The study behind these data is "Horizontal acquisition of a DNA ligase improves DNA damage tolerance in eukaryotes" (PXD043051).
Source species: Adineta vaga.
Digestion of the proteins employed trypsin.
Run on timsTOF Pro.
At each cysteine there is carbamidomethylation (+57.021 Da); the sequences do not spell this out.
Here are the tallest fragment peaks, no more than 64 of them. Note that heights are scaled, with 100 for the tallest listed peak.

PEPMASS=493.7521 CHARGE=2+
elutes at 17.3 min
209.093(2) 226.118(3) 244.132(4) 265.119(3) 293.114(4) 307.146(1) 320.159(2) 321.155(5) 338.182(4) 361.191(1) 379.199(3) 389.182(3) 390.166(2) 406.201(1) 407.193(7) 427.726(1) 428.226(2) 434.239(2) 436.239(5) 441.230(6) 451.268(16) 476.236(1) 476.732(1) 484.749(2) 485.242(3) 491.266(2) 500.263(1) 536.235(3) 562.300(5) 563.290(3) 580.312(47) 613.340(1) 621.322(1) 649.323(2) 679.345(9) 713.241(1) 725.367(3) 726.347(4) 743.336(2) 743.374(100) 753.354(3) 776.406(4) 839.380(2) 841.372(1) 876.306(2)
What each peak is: 338.182 = y2 | 451.268 = y3 | 580.312 = y4 | 743.374 = y5 | 436.239 = y6^2 | 244.132 = b2 | 407.193 = b3 | 536.235 = b4 | 649.323 = b5 | 321.155 = y2-NH3 | 434.239 = y3-NH3 | 562.300 = y4-H2O | 563.290 = y4-NH3 | 725.367 = y5-H2O | 726.347 = y5-NH3 | 427.726 = y6-NH3^2 | 226.118 = b2-H2O | 389.182 = b3-H2O | 390.166 = b3-NH3 | 379.199 = a3 | 621.322 = a5 | 484.749 = precursor-H2O^2 | 485.242 = precursor-NH3^2 | 265.119 = int(YE-CO) | 293.114 = int(YE) | 406.201 = int(YEI)
Peptide call: DKYEIYR 0.99
Theoretical neutral mass: 985.4869 Da
Error: +2.8 ppm
Intensity explained: 84%
Backbone bonds with an ion: 5 of 6